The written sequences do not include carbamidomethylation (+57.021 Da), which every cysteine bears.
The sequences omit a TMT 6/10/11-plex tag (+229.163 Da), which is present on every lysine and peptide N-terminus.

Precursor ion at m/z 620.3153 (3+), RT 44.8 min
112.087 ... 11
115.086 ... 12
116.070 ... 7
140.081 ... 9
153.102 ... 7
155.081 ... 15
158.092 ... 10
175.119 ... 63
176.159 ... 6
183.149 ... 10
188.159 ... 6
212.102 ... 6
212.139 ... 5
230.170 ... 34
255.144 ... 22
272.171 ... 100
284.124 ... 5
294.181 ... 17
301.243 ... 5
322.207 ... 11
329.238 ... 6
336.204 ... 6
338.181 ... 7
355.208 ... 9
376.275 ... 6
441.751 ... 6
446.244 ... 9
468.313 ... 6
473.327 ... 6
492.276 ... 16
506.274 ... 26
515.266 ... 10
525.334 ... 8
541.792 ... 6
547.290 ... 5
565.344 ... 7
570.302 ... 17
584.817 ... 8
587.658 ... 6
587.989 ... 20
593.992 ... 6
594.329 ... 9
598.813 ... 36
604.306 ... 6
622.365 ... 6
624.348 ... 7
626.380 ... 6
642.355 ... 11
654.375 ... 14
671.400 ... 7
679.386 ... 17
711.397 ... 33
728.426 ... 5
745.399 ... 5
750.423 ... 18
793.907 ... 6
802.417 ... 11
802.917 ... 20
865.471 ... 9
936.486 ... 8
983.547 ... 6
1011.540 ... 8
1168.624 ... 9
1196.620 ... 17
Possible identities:
1. VRGEGPGEAGGPLT[+79.9663]PR | almost certain, 99%
Modifications: phosphorylation on T14; Calculated monoisotopic mass: 1857.9301 Da; Precursor mass error: -3.2 ppm; Backbone bonds with an ion: 10 of 15; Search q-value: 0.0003; Source protein: ETS domain-containing transcription factor ERF (ERF, P50548); Precursor neutral mass: 1857.924 Da
Assignments:
ion	m/z
imm(R-NH3)	112.09
internal GP	155.08
y1-NH3	158.09
y1	175.12
internal GPG	212.10
whole tag	230.17
y2-NH3	255.14
y2	272.17
internal EGP	284.12
a1	301.24
b1	329.24
b4++	336.20
y3-H3PO4	355.21
b7++	441.75
b2-NH3	468.31
b8++	506.27
b3-NH3	525.33
b9++	541.79
y5-H3PO4	565.34
b10++	570.30
precursor-H3PO4+++	587.66
b11++	598.81
y6-H3PO4	622.37
b4-NH3	654.38
b4	671.40
y7-H3PO4	679.39
b5-NH3	711.40
b5	728.43
b14-H3PO4++	745.40
y8-H3PO4	750.42
b7-NH3	865.47
y10-H3PO4	936.49
a8	983.55
b8	1011.54
a11	1168.62
b11	1196.62

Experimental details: Taxon: Homo sapiens. Sample details: strain: KKU-100; material: biliary tract cancer cells; extract: IMAC phosphopeptide enrichment. Enzyme used for proteolysis: trypsin. The mass spectrometer used for acquisition was Q Exactive.